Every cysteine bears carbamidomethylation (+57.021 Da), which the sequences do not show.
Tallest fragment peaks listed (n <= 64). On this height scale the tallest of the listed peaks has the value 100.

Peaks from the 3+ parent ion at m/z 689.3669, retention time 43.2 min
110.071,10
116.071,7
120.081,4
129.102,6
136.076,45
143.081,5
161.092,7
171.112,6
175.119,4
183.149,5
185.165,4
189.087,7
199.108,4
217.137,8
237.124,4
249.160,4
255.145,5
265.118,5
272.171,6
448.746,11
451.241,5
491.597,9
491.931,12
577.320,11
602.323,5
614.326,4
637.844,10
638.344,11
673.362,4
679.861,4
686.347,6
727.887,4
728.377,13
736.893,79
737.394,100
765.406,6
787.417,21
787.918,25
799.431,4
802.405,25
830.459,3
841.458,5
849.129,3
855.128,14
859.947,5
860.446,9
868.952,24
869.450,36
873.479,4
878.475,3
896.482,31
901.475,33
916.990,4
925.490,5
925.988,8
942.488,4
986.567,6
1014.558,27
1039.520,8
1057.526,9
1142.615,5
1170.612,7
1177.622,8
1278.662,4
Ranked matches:
- NLRETNLESLPLVDTHSK (highly likely)
Mods: none; Elemental formula: C88H148N26O31; Monoisotopic mass: 2065.0804 Da; Mass error: -0.7 ppm; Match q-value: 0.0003; Source protein: Vimentin (Vim, P20152); Position in protein: 422-439
Interpreted peaks:
896.482 → y8
448.746 → y8 2+
110.071 → imm(H)
1057.526 → b9
1039.520 → b9-H2O
1170.612 → b10
686.347 → y6
129.102 → y1-H2O
841.458 → b7
1142.615 → a10
614.326 → b5
799.431 → y7
878.475 → y8-H2O

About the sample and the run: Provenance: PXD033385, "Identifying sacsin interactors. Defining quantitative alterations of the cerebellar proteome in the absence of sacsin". Species listed for the study: Homo sapiens and Mus musculus. Experimental condition: strain: C57BL/6; material: cerebellum; genotype: Sacs knockout; extract: whole tissue lysate (8 M urea); method: Orbitrap Exploris 480. Enzymatic digestion was performed using trypsin. Fragmentation method: HCD.